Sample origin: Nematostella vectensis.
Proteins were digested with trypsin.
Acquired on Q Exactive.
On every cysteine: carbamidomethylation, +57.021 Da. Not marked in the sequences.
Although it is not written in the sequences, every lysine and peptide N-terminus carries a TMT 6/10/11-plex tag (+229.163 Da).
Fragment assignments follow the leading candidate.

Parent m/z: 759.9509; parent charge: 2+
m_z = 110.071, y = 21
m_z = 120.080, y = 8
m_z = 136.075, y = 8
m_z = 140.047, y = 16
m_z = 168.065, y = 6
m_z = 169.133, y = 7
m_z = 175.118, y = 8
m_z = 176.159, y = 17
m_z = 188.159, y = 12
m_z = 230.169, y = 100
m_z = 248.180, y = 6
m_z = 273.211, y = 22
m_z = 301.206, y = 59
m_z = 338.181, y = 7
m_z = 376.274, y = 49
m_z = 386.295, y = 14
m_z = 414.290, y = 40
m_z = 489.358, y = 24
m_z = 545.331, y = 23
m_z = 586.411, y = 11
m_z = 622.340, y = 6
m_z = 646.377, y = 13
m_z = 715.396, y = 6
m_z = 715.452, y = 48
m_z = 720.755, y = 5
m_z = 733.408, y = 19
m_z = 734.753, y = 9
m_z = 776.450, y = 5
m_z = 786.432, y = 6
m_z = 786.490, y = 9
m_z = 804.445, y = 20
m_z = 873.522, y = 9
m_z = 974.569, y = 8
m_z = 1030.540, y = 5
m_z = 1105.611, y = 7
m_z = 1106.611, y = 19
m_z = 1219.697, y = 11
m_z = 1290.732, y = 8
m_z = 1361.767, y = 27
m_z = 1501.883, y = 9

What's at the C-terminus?
Lysine, symbol K.

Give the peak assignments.
376.274 = y1 +K; 489.358 = y2 +L; 715.452 = y4 +PE; 786.490 = y5 +A; 873.522 = y6 +S; 974.569 = y7 +T; 1105.611 = y8 +M; 301.206 = b1 +A; 414.290 = b2 +I; 545.331 = b3 +M; 646.377 = b4 +T; 733.408 = b5 +S; 804.445 = b6 +A; 1030.540 = b8 +PE; 715.396 = b5-18; 786.432 = b6-18; 273.211 = a1; 386.295 = a2; 776.450 = a6; 230.169 = tag ion

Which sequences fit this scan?
AIMTSAPELK
Posterior probability: 99%
Alternative assignments: -

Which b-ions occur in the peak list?
b1, b2, b3, b4, b5, b6 and b8.

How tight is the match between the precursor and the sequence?
The computed m/z is 759.9519; the error is therefore -1.3 ppm.